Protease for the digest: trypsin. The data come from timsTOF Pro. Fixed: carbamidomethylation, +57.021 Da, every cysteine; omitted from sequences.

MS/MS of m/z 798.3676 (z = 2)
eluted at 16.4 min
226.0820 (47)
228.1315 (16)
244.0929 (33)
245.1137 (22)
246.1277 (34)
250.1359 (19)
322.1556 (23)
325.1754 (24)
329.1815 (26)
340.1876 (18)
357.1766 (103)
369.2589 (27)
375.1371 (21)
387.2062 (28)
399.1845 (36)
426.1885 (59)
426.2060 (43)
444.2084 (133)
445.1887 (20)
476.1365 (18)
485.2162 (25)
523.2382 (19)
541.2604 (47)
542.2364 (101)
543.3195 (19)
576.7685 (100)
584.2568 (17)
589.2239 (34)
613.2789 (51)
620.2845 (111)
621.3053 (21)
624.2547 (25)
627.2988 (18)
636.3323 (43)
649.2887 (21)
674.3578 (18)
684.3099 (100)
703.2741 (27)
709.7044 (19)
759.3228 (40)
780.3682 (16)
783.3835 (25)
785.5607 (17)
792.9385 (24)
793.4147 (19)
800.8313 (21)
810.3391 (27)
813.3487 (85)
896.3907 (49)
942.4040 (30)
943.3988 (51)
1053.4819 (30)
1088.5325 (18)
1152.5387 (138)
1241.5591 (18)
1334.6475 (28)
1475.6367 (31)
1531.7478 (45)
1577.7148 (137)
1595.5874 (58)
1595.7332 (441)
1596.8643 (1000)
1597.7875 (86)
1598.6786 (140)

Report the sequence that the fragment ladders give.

Precursor at m/z 798.3676 and 2+, hence neutral mass 1594.721 Da.

Beginning at water plus a proton (19.018), read the y ions from the C-terminus:
y2 322.1556: +303.1378 = possibly M(+15.99) + R
y3 485.2162: +163.0606 = Y
y4 542.2364: +57.0202 = G
y5 613.2789: +71.0425 = A
y6 684.3099: +71.0310 = A
y7 813.3487: +129.0388 = E
y8 942.4040: +129.0553 = E
y10 1152.5387: +210.1347 = possibly L/I + P
Step from the final y ion to the whole peptide (MH+): 443.19 = a gap, not read here

b-ion series, N-terminus onward, starting at 1.007 (a proton):
b2 244.0929: +243.0856 = possibly D + Q, or E + N, or G + W
b3 357.1766: +113.0837 = L/I
b4 444.2084: +87.0318 = S
b5 541.2604: +97.0520 = P
b7 783.3835: +242.1231 = possibly E + L/I, or K + N

Joining the ladders at b 541.2604 and y 942.4040: 113.07 = L/I

Partial sequence: [243.0856 Da]LSPLEEAAGY[303.1378 Da]. Each L may be isoleucine.

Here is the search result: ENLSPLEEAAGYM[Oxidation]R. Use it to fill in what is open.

EN weighs 243.086, for the gap of 243.0856.
M[Oxidation]R weighs 303.137, for the gap of 303.1378.
The whole peptide comes to 1594.730 Da, against 1594.721 measured.

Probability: 99%
Peaks accounted for:
1595.7332,prec
1152.5387,y10
444.2084,b4
620.2845,y11²⁺
357.1766,b3
542.2364,y4
684.3099,y6
576.7685,y10²⁺
813.3487,y7
613.2789,y5
541.2604,b5
226.0820,b2-H2O
426.2060,b4-H2O
636.3323,b6-H2O
244.0929,b2
942.4040,y8
1334.6475,y12-H2O
329.1815,a3
485.2162,y3
783.3835,b7
322.1556,y2
1088.5325,y10-CH4SO
340.1876,internal PLE